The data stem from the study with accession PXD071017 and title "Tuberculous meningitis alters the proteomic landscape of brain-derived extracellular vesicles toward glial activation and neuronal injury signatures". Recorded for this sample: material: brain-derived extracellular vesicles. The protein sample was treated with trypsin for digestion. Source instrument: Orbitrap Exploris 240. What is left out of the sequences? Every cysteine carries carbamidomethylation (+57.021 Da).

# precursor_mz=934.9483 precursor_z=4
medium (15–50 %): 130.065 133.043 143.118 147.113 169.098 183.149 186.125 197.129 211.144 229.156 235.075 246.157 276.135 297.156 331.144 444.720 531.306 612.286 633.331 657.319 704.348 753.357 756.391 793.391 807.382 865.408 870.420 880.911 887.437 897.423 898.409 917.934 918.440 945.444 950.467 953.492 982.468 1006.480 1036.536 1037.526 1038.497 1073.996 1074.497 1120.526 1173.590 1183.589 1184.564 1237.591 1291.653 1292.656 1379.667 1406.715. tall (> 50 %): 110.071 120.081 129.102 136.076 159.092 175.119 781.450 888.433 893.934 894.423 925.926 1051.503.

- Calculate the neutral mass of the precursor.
  3735.764 Da, obtained as 4 × (m/z − 1.00728).

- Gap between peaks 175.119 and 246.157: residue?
  A difference of 71.038 is observed; it matches alanine (A), residue mass 71.037.

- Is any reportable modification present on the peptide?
  Yep: oxidation on M25.

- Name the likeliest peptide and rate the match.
  IAGTNAEVMPAQWEFQIGPCEGIHM(+15.99)GDHLWVAR (90%)

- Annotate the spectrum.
  immonium F 120.081
immonium W 159.092
immonium H 110.071
y(16)++ 925.926
y(1) 175.119
y(6) 781.450
y(16)-CH4SO++ 893.934
b(9) 887.437
internal PAQ 297.156
y(8) 953.492
y(10)-CH4SO 1173.590
y(23)+++ 918.440
y(15)++ 897.423
b(8) 756.391
y(17)++ 982.468
b(11)-NH3 1038.497
y(12)++ 704.348
b(11)-H2O 1037.526
y(4) 531.306
immonium C(cam) 133.043
b(12) 1183.589
y(10) 1237.591
y(9)-CH4SO 1036.536
y(2) 246.157
y(20)++ 1184.564
y(17)-CH4SO++ 950.467
b(7) 657.319

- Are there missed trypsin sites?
  No site was missed.

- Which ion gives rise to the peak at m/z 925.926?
  The ion observed at m/z 925.926 is y(16)++. It represents the last 16 residues (GPCEGIHMGDHLWVAR), charge 2+.

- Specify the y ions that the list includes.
  y1, y2, y4, y6, y8, y10, y12, y15, y16, y17, y20 and y23.